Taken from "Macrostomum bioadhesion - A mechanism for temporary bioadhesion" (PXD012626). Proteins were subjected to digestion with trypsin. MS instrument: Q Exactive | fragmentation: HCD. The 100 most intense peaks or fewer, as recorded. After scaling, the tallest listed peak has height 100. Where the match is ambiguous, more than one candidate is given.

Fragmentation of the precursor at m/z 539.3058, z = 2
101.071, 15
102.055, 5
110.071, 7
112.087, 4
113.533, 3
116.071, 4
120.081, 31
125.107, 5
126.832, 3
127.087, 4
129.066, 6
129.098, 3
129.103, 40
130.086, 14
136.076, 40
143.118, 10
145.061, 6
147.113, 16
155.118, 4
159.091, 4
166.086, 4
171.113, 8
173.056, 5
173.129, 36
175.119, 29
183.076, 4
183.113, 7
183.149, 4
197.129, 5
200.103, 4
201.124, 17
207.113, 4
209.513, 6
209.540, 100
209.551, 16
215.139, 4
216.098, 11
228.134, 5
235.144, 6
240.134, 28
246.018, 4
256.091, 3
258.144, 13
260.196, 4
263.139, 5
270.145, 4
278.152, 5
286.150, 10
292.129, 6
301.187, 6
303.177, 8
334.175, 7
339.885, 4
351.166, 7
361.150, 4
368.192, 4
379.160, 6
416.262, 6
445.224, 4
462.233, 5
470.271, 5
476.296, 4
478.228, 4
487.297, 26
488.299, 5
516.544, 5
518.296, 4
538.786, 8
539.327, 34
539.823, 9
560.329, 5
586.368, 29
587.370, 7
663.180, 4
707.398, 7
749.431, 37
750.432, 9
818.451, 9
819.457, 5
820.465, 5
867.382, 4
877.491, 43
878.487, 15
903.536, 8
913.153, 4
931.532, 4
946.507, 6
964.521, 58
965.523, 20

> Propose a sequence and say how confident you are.
  ISGAYVAIQR [confident]

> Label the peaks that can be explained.
101.071: imm(Q) | 112.087: imm(R-17) | 129.066: int GA | 136.076: imm(Y) | 143.118: int VA-28 | 145.061: int SG | 171.113: int VA | 173.129: a2 | 175.119: y1 | 183.113: b2-18 | 201.124: b2 | 216.098: int SGA | 235.144: int YV-28 | 240.134: b3-18 | 258.144: b3 | 263.139: int YV | 286.150: y2-17 | 292.129: int GAY | 303.177: y2 | 334.175: int AYV | 379.160: int SGAY | 416.262: y3 | 470.271: y4-17 | 487.297: y4 | 488.299: y4 isotope | 586.368: y5 | 587.370: y5 isotope | 749.431: y6 | 750.432: y6 isotope | 820.465: y7 | 877.491: y8 | 878.487: y8 isotope | 946.507: y9-18 | 964.521: y9 | 965.523: y9 isotope